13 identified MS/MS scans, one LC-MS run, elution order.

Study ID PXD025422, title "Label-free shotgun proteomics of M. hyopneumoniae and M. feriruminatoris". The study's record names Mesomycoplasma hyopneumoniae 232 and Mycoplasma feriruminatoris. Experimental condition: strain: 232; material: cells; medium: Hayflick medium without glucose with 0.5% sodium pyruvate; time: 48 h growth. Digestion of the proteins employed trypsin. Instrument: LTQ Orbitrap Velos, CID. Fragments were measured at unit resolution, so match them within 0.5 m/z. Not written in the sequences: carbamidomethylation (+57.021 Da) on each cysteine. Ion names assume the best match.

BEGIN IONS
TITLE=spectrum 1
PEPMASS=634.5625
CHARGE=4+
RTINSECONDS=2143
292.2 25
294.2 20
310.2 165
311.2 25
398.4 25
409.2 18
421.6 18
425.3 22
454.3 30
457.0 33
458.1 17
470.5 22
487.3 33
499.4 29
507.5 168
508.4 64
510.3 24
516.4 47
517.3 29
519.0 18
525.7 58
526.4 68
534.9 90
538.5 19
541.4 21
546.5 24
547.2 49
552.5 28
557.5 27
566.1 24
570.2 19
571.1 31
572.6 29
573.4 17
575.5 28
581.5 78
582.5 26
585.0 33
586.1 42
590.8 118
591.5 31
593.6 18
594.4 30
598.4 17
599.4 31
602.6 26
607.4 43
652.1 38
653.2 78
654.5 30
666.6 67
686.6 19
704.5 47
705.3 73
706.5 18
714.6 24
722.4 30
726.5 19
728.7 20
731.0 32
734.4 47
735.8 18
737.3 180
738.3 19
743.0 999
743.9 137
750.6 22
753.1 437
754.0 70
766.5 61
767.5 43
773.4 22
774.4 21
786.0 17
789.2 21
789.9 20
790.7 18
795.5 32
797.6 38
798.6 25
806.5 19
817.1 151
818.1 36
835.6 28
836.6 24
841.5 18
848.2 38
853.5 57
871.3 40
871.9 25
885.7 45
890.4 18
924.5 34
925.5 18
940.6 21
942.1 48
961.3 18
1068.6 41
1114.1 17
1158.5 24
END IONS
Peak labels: 310.2 is y(2), 425.3 is y(3), 487.3 is b(4), 534.9 is b(9)^2, 590.8 is b(15)^3, 743.0 is b(19)^3, 753.1 is b(13)^2, 766.5 is y(6), 817.1 is b(14)^2, 940.6 is b(8), 1068.6 is b(9)
Likeliest peptide: TRQTKPEVQYASDQHINNDYK 0.99
Mods: none
Elemental formula: C108H167N33O38
Calculated monoisotopic mass: 2534.2150 Da
Measured neutral mass: 2534.221 Da
Order taken from the database: T1-T4, K5-V8, Y10-D13, I16-N18, Y20-K21

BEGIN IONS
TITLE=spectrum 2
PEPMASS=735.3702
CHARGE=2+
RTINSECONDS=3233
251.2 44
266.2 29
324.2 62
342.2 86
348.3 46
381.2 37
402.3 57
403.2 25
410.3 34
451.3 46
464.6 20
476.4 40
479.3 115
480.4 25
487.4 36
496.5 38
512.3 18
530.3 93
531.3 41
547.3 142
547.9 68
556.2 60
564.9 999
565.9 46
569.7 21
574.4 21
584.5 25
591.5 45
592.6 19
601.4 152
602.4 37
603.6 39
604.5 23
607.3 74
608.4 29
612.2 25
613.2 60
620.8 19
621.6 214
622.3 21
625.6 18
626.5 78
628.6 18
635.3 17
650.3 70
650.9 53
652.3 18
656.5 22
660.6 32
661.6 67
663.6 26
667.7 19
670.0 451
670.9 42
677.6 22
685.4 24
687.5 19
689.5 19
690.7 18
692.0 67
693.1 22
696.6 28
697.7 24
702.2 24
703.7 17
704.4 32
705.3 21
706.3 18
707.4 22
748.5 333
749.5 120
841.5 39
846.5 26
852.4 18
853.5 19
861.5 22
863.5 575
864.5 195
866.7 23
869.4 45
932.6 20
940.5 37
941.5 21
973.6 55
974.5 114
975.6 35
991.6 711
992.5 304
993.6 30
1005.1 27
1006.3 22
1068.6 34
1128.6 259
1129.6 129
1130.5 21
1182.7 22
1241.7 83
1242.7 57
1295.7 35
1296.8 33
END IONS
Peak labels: 324.2 is b(3)-H2O, 342.2 is b(3), 402.3 is y(3), 451.3 is a(4), 479.3 is b(4), 480.4 is b(4) M+1, 512.3 is y(4)-H2O, 530.3 is y(4), 531.3 is y(4) M+1, 564.9 is y(9)^2, 601.4 is y(5), 602.4 is y(5) M+1, 607.3 is b(5), 608.4 is b(5) M+1, 621.6 is y(10)^2, 670.0 is y(11)^2, 704.4 is b(6)-H2O, 748.5 is y(6), 749.5 is y(6) M+1, 846.5 is y(7)-NH3, 852.4 is b(7)-NH3, 863.5 is y(7), 864.5 is y(7) M+1, 869.4 is b(7), 940.5 is b(8), 941.5 is b(8) M+1, 973.6 is y(8)-H2O, 974.5 is y(8)-NH3, 975.6 is y(8)-NH3 M+1, 991.6 is y(8), 992.5 is y(8) M+1, 1068.6 is b(9), 1128.6 is y(9), 1129.6 is y(9) M+1, 1182.7 is b(10), 1241.7 is y(10), 1242.7 is y(10) M+1, 1295.7 is b(11), 1296.8 is b(11) M+1
Likeliest peptide: MPLHQDFAQNIR 0.99
Mods: none
Elemental formula: C64H100N20O18S
Calculated monoisotopic mass: 1468.7245 Da
Measured neutral mass: 1468.726 Da
Order taken from the database: none

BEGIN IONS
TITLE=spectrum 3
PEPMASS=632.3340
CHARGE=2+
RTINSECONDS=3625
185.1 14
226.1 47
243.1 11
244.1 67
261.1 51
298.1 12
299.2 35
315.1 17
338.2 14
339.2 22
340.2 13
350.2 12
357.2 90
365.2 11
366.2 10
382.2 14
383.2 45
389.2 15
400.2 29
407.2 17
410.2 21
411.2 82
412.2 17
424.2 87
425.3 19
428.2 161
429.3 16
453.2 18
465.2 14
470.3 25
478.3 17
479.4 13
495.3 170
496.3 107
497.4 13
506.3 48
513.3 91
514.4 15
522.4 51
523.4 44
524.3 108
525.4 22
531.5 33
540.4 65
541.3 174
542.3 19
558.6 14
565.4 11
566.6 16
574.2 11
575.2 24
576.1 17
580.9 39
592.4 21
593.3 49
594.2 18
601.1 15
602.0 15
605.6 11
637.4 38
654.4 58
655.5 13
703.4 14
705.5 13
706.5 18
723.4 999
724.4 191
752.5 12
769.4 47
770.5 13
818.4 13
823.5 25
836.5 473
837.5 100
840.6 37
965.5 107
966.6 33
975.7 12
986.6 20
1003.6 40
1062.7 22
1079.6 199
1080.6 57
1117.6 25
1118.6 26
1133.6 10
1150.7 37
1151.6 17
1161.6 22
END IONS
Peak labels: 261.1 is y(2), 299.2 is b(3), 400.2 is a(4), 410.2 is b(4)-H2O, 411.2 is b(4)-NH3, 412.2 is b(4)-NH3 M+1, 424.2 is y(3), 425.3 is y(3) M+1, 428.2 is b(4), 429.3 is b(4) M+1, 495.3 is y(4), 513.3 is a(5), 524.3 is b(5)-NH3, 525.4 is b(5)-NH3 M+1, 540.4 is y(9)^2, 541.3 is b(5), 542.3 is b(5) M+1, 592.4 is y(5)-H2O, 593.3 is y(5)-NH3, 594.2 is y(5)-NH3 M+1, 637.4 is b(6)-NH3, 654.4 is b(6), 655.5 is b(6) M+1, 723.4 is y(6), 724.4 is y(6) M+1, 769.4 is b(7), 770.5 is b(7) M+1, 823.5 is b(8)-NH3, 836.5 is y(7), 837.5 is y(7) M+1, 840.6 is b(8), 965.5 is y(8), 966.6 is y(8) M+1, 1003.6 is b(9), 1079.6 is y(9), 1080.6 is y(9) M+1, 1117.6 is b(10), 1150.7 is y(10), 1151.6 is y(10) M+1
Likeliest peptide: LANEIIDAYNK 0.99
Mods: none
Elemental formula: C56H90N14O19
Calculated monoisotopic mass: 1262.6507 Da
Measured neutral mass: 1262.653 Da
Order taken from the database: none

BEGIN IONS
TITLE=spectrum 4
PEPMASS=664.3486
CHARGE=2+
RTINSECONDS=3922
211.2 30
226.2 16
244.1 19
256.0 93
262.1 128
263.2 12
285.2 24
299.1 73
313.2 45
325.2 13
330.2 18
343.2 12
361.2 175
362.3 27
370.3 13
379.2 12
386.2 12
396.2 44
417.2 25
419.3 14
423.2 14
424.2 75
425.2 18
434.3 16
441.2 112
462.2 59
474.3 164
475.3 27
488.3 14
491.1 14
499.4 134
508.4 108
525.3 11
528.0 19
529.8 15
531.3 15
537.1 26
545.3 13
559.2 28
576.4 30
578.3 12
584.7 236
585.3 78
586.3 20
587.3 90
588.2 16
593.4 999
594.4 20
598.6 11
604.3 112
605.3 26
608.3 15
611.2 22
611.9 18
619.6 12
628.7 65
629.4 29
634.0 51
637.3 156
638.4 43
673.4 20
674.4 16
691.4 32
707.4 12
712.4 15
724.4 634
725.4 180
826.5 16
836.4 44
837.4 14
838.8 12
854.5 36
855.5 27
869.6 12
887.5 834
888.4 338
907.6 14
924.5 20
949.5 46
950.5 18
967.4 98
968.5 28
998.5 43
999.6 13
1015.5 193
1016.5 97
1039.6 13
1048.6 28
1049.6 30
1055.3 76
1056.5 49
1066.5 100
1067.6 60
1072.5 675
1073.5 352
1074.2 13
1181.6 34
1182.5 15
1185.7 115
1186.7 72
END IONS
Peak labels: 256.0 is b(3), 262.1 is y(2), 285.2 is a(4), 313.2 is b(4), 361.2 is y(3), 362.3 is y(3) M+1, 424.2 is b(5)-NH3, 425.2 is b(5)-NH3 M+1, 441.2 is b(5), 474.3 is y(4), 475.3 is y(4) M+1, 499.4 is y(8)-H2O^2, 508.4 is y(8)^2, 576.4 is a(6), 587.3 is b(6)-NH3, 588.2 is b(6)-NH3 M+1, 593.4 is y(10)^2, 604.3 is b(6), 605.3 is b(6) M+1, 637.3 is y(5), 638.4 is y(5) M+1, 673.4 is b(7)-H2O, 691.4 is b(7), 724.4 is y(6), 725.4 is y(6) M+1, 836.4 is b(8)-H2O, 854.5 is b(8), 887.5 is y(7), 888.4 is y(7) M+1, 949.5 is b(9)-H2O, 967.4 is b(9), 968.5 is b(9) M+1, 998.5 is y(8)-NH3, 999.6 is y(8)-NH3 M+1, 1015.5 is y(8), 1016.5 is y(8) M+1, 1048.6 is b(10)-H2O, 1049.6 is b(10)-NH3, 1066.5 is b(10), 1067.6 is b(10) M+1, 1072.5 is y(9), 1073.5 is y(9) M+1, 1181.6 is b(11), 1182.5 is b(11) M+1, 1185.7 is y(10), 1186.7 is y(10) M+1
Likeliest peptide: AALGQYSYIVDK 0.99
Mods: none
Elemental formula: C61H94N14O19
Calculated monoisotopic mass: 1326.6820 Da
Measured neutral mass: 1326.683 Da
Order taken from the database: none

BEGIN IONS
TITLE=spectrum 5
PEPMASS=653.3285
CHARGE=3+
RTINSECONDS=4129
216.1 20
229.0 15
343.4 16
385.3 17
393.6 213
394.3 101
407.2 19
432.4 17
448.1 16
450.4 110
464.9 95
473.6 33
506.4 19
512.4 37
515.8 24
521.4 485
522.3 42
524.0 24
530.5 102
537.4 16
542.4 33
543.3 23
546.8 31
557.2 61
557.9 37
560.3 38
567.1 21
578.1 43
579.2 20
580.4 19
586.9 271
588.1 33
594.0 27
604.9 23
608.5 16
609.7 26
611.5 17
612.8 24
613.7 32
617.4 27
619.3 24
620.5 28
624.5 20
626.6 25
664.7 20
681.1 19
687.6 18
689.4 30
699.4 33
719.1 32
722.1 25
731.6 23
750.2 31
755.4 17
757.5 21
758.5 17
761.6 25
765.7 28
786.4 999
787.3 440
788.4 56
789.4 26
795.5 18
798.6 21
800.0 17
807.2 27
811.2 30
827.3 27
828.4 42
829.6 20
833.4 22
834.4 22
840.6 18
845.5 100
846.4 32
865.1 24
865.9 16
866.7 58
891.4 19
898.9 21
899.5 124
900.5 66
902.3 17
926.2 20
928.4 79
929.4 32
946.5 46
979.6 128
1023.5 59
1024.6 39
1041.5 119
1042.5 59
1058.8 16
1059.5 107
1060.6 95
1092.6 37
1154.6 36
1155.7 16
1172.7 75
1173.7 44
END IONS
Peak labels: 393.6 is y(6)^2, 450.4 is y(7)^2, 464.9 is b(9)-H2O^2, 521.4 is b(10)-H2O^2, 530.5 is b(10)^2, 586.9 is b(11)^2, 689.4 is y(5), 786.4 is y(6), 787.3 is y(6) M+1, 845.5 is b(8), 846.4 is b(8) M+1, 899.5 is y(7), 900.5 is y(7) M+1, 946.5 is b(9), 1041.5 is b(10)-H2O, 1042.5 is b(10)-H2O M+1, 1059.5 is b(10), 1154.6 is b(11)-H2O, 1155.7 is b(11)-H2O M+1, 1172.7 is b(11), 1173.7 is b(11) M+1
Likeliest peptide: IDDESATITIIPEQQER 0.99
Mods: none
Elemental formula: C82H136N22O33
Calculated monoisotopic mass: 1956.9640 Da
Measured neutral mass: 1956.964 Da
Order taken from the database: I1-I8, E13-R17

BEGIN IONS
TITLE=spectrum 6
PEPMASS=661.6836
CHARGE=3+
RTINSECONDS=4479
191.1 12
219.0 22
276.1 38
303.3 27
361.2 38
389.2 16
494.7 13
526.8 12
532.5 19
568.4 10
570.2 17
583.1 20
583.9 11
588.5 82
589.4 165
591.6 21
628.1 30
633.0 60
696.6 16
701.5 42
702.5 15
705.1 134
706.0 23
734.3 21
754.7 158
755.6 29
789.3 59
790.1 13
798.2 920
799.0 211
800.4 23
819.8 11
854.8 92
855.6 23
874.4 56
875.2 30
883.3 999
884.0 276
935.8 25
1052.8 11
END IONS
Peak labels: 219.0 is b(2), 276.1 is b(3), 303.3 is y(2), 361.2 is a(4), 588.5 is y(5), 589.4 is y(16)^3, 591.6 is y(10)^2, 701.5 is y(6), 702.5 is y(6) M+1, 705.1 is y(12)^2, 754.7 is y(13)^2, 798.2 is y(14)^2, 800.4 is y(7), 854.8 is y(15)^2, 883.3 is y(16)^2
Likeliest peptide: SMGISVNLEHDVIGIDRK 0.99
Mods: none
Elemental formula: C84H143N25O28S
Calculated monoisotopic mass: 1982.0255 Da
Measured neutral mass: 1982.029 Da
Order taken from the database: S1-M2, N7-L8, E9-D11, G14-D16, R17-K18

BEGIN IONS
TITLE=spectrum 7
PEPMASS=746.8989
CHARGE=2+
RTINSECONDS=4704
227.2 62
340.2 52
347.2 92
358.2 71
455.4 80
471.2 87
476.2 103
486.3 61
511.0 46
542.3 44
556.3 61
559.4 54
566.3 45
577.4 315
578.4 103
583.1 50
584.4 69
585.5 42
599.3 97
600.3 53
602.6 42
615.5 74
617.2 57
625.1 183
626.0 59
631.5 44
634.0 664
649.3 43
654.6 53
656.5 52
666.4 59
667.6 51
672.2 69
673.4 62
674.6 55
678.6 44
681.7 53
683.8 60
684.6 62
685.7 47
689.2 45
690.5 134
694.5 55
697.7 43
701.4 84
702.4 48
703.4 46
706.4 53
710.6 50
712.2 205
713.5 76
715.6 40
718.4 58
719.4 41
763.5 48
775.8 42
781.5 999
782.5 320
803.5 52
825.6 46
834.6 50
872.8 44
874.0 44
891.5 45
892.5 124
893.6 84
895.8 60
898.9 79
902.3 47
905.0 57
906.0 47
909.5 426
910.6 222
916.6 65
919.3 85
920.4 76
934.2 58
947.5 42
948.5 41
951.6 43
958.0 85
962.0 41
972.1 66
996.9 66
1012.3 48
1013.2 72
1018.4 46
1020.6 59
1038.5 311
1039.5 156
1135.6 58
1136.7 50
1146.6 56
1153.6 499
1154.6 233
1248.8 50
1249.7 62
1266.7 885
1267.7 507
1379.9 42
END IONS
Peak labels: 227.2 is b(2), 340.2 is b(3), 347.2 is y(3), 476.2 is y(4), 556.3 is a(5), 559.4 is y(5)-H2O, 566.3 is b(5)-H2O, 577.4 is y(5), 578.4 is y(5) M+1, 584.4 is b(5), 625.1 is y(11)-H2O^2, 634.0 is y(11)^2, 690.5 is y(12)^2, 706.4 is y(6)-H2O, 763.5 is y(7)-H2O, 781.5 is y(7), 782.5 is y(7) M+1, 891.5 is y(8)-H2O, 892.5 is y(8)-NH3, 893.6 is y(8)-NH3 M+1, 909.5 is y(8), 910.6 is y(8) M+1, 916.6 is b(8), 1038.5 is y(9), 1039.5 is y(9) M+1, 1135.6 is y(10)-H2O, 1136.7 is y(10)-H2O M+1, 1146.6 is b(10), 1153.6 is y(10), 1154.6 is y(10) M+1, 1249.7 is y(11)-NH3, 1266.7 is y(11), 1267.7 is y(11) M+1
Likeliest peptide: IILDEQGFTESLK 0.99
Mods: none
Elemental formula: C67H109N15O23
Calculated monoisotopic mass: 1491.7821 Da
Measured neutral mass: 1491.783 Da
Order taken from the database: G7-F8, S11-K13

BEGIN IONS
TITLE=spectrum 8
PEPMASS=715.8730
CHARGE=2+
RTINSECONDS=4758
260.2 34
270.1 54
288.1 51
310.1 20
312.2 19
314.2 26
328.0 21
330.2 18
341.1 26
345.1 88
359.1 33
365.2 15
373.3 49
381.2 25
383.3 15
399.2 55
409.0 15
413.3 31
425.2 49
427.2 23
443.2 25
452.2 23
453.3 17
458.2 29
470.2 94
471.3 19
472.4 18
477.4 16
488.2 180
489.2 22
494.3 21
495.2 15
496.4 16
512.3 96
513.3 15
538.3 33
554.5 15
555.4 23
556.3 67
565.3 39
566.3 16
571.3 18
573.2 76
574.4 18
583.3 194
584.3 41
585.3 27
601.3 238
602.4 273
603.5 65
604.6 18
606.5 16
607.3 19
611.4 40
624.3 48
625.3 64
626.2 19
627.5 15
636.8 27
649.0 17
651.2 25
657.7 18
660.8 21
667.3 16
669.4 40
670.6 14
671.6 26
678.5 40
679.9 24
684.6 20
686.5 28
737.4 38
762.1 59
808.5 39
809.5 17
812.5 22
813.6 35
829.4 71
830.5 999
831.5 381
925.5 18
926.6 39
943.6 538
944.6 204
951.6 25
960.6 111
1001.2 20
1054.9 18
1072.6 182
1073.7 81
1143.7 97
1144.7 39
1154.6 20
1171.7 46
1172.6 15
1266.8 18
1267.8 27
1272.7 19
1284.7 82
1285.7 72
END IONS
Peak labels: 270.1 is b(3)-H2O, 288.1 is b(3), 341.1 is b(4)-H2O, 373.3 is y(3), 470.2 is b(5)-H2O, 471.3 is b(5)-H2O M+1, 488.2 is b(5), 489.2 is b(5) M+1, 583.3 is b(6)-H2O, 601.3 is b(6), 602.4 is y(5), 603.5 is y(5) M+1, 812.5 is y(7)-H2O, 829.4 is b(8), 830.5 is y(7), 831.5 is y(7) M+1, 943.6 is y(8), 944.6 is y(8) M+1, 1072.6 is y(9), 1073.7 is y(9) M+1, 1143.7 is y(10), 1144.7 is y(10) M+1, 1171.7 is b(11), 1172.6 is b(11) M+1, 1284.7 is b(12), 1285.7 is b(12) M+1
Likeliest peptide: ASEAEILDNDLLK 0.99
Mods: none
Elemental formula: C61H103N15O24
Calculated monoisotopic mass: 1429.7300 Da
Measured neutral mass: 1429.731 Da
Order taken from the database: A1-E3, L7-D8, N9-D10

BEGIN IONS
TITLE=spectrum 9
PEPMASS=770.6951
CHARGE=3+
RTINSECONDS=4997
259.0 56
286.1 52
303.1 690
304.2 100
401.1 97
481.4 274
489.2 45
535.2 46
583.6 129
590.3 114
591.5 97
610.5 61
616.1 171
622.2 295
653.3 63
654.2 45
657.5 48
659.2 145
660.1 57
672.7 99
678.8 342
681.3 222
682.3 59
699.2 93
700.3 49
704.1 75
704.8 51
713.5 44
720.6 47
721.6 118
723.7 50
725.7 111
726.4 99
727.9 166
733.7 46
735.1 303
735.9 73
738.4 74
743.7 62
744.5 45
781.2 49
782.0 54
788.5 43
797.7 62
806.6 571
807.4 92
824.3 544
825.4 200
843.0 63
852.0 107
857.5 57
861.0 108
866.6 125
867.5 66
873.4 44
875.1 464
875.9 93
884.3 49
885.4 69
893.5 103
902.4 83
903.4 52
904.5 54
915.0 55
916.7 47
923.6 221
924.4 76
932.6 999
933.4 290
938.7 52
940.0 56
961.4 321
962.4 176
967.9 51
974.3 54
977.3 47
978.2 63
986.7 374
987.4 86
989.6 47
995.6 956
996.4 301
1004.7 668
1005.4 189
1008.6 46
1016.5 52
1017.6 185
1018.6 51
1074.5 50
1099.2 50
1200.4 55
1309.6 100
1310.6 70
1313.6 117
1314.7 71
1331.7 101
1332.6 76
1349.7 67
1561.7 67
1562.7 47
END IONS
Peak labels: 259.0 is b(2)-H2O, 286.1 is y(2)-NH3, 303.1 is y(2), 401.1 is y(3)-NH3, 481.4 is y(8)^2, 489.2 is y(4), 583.6 is y(15)^3, 590.3 is y(5), 622.2 is y(16)^3, 678.8 is y(18)^3, 681.3 is b(6)-H2O, 682.3 is b(6)-H2O M+1, 699.2 is b(6), 700.3 is b(6) M+1, 727.9 is y(19)^3, 735.1 is b(13)-H2O^2, 738.4 is b(7)-H2O, 806.6 is y(14)^2, 824.3 is y(7), 825.4 is y(7) M+1, 852.0 is b(15)-H2O^2, 861.0 is b(15)^2, 875.1 is y(15)^2, 885.4 is b(8)-H2O, 902.4 is b(16)-H2O^2, 923.6 is y(16)-H2O^2, 932.6 is y(16)^2, 961.4 is y(8), 962.4 is y(8) M+1, 995.6 is b(18)-H2O^2, 1004.7 is b(18)^2, 1016.5 is b(9)-H2O, 1017.6 is y(18)^2, 1074.5 is y(9), 1349.7 is b(12)
Likeliest peptide: EFGIDHGFMTTIHAYTADQR 0.99
Mods: none
Elemental formula: C102H148N28O32S
Calculated monoisotopic mass: 2309.0535 Da
Measured neutral mass: 2309.063 Da
Order taken from the database: G3-I4, G7-T11, A14-Y15, A17-D18, Q19-R20

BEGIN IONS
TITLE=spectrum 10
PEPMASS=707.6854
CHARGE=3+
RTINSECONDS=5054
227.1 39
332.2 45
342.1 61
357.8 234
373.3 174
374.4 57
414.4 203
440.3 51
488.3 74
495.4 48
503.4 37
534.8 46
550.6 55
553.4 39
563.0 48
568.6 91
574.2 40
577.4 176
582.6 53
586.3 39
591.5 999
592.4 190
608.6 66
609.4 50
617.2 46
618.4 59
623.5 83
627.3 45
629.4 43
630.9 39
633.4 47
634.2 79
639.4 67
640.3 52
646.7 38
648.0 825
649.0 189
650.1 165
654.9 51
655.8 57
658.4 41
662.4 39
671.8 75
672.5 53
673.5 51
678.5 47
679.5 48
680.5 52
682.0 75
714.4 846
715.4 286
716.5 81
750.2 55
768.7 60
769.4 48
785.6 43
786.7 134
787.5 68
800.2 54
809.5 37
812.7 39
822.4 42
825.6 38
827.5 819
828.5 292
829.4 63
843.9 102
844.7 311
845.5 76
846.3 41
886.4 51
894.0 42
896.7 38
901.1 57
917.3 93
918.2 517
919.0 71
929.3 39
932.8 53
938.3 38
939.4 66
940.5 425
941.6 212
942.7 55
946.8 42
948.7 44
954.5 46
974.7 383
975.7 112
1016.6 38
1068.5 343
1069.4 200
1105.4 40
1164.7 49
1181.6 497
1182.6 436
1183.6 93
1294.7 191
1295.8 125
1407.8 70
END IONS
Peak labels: 332.2 is b(3), 357.8 is y(6)^2, 373.3 is y(3), 374.4 is y(3) M+1, 414.4 is y(7)^2, 488.3 is y(4), 495.4 is b(4), 534.8 is b(9)^2, 591.5 is b(10)^2, 623.5 is b(5), 648.0 is b(11)^2, 714.4 is y(6), 715.4 is y(6) M+1, 827.5 is y(7), 828.5 is y(7) M+1, 940.5 is y(8), 941.6 is y(8) M+1, 954.5 is b(8), 1068.5 is b(9), 1069.4 is b(9) M+1, 1181.6 is b(10), 1182.6 is b(10) M+1, 1294.7 is b(11), 1295.8 is b(11) M+1, 1407.8 is b(12)
Likeliest peptide: LFAYQSDENIILPEDPEK 0.99
Mods: none
Elemental formula: C96H145N21O33
Calculated monoisotopic mass: 2120.0314 Da
Measured neutral mass: 2120.034 Da
Order taken from the database: L1-A3, S6-E8, P13-E14, P16-K18

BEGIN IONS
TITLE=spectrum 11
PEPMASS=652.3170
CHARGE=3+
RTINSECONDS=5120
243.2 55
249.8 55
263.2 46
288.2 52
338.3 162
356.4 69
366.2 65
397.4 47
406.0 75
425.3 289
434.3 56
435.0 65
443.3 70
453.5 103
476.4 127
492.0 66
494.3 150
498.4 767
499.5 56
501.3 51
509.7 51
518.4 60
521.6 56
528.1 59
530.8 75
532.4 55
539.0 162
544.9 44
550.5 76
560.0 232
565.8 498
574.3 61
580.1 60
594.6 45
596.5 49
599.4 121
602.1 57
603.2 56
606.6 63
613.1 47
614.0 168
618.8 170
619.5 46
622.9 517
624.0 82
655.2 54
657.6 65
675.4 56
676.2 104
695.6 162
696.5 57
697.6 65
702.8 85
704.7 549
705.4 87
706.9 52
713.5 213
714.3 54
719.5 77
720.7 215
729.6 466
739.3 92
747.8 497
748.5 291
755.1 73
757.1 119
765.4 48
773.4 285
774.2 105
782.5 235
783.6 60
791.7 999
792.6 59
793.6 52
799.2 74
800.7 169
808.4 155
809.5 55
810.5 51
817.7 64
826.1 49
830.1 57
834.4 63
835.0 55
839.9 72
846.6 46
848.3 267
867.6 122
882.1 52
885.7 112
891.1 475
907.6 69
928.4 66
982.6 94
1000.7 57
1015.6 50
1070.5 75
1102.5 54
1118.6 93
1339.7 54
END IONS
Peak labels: 243.2 is b(2), 288.2 is y(2), 338.3 is b(3)-H2O, 356.4 is b(3), 425.3 is b(4)-H2O, 498.4 is y(4), 499.5 is y(4) M+1, 599.4 is y(5), 622.9 is y(11)-H2O^2, 675.4 is b(6)-H2O, 695.6 is y(6)-H2O, 704.7 is y(12)-H2O^2, 713.5 is y(6) or y(12)^2, 729.6 is b(13)^2, 757.1 is y(13)^2, 800.7 is y(14)^2, 808.4 is b(7), 809.5 is b(7) M+1, 885.7 is y(8), 891.1 is b(16)^2, 1070.5 is b(9)
Likeliest peptide: ELLSSYDFDGDNTPIIR 0.99
Mods: none
Elemental formula: C86H131N21O31
Calculated monoisotopic mass: 1953.9320 Da
Measured neutral mass: 1953.929 Da
Order taken from the database: E1-L2, S5-D7, F8-D9, G10-N12, P14-I15

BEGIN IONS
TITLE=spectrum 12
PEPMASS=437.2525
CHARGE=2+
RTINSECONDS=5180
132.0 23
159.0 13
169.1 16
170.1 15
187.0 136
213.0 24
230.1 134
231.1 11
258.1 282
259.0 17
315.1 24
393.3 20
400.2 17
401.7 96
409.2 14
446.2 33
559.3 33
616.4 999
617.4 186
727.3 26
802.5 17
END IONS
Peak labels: 230.1 is a(2), 258.1 is b(2), 315.1 is b(3), 401.7 is y(6)^2, 446.2 is y(3), 559.3 is y(4), 616.4 is y(5), 617.4 is y(5) M+1, 727.3 is b(6)
Likeliest peptide: AWGIWLK 0.99
Mods: none
Elemental formula: C45H64N10O8
Calculated monoisotopic mass: 872.4909 Da
Measured neutral mass: 872.490 Da
Order taken from the database: W5-L6

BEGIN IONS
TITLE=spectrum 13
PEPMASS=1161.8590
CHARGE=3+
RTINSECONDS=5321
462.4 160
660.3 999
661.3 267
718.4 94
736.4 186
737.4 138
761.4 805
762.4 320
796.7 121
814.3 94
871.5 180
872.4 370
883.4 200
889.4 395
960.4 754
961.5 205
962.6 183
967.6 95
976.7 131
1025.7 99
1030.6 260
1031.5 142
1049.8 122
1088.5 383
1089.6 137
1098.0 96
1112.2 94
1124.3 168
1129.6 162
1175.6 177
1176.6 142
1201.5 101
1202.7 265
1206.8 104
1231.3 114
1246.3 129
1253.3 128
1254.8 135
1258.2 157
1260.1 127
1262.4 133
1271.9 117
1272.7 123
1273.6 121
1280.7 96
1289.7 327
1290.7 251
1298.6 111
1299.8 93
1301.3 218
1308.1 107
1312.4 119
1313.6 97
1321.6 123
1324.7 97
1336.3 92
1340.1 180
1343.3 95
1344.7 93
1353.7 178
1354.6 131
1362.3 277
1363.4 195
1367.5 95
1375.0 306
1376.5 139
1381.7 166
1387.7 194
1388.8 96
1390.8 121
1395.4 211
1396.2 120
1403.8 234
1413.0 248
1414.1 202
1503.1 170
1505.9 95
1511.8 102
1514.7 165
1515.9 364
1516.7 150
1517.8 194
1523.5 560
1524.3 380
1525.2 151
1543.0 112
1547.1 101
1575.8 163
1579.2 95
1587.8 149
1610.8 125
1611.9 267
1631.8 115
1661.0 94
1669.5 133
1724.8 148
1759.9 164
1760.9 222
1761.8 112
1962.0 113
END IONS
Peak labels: 660.3 is y(5), 661.3 is y(5) M+1, 718.4 is b(6)-H2O, 736.4 is b(6), 761.4 is y(6), 762.4 is y(6) M+1, 871.5 is y(7)-H2O or b(14)-H2O^2, 872.4 is y(7)-NH3, 883.4 is b(7), 889.4 is y(7), 960.4 is y(8), 961.5 is y(8) M+1, 1030.6 is b(8), 1031.5 is b(8) M+1, 1088.5 is y(9), 1089.6 is y(9) M+1, 1098.0 is b(18)^2, 1175.6 is y(10), 1176.6 is y(10) M+1, 1201.5 is b(10), 1289.7 is y(11), 1290.7 is y(11) M+1, 1301.3 is y(22)^2, 1362.3 is b(23)^2, 1375.0 is y(23)^2, 1387.7 is b(11), 1388.8 is b(11) M+1, 1511.8 is b(26)^2, 1523.5 is y(13) or y(26)^2, 1610.8 is y(14), 1669.5 is b(28)^2, 1724.8 is y(15), 1759.9 is b(14)
Likeliest peptide: FYKPTVFFGNWENENSSM(ox)NSQAQTPTWEK 0.99
Mods: oxidation on M18
Elemental formula: C157H219N39O50S
Calculated monoisotopic mass: 3482.5514 Da
Measured neutral mass: 3482.555 Da
Order taken from the database: F1-V6, G9-N10, E12-E14, S16-M18, P25-T26, W27-E28